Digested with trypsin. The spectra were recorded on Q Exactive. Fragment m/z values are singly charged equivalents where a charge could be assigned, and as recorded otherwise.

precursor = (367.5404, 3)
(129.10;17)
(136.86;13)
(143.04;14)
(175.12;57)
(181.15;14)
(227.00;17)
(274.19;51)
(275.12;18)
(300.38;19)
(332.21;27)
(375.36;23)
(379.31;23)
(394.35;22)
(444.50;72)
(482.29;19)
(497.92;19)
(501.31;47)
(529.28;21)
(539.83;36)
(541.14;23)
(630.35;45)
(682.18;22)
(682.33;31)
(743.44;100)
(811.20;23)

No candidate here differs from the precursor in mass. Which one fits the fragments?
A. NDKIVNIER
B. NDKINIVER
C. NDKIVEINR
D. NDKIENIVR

NDKIENIVR, candidate D. b and y ions that find a matching peak: 3 for A, 3 for B, 3 for C and 5 for D.

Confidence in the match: 99%
Fragment annotation: {"y1": 175.12, "y2": 274.19, "y4": 501.31, "y5": 630.35, "y6": 743.44}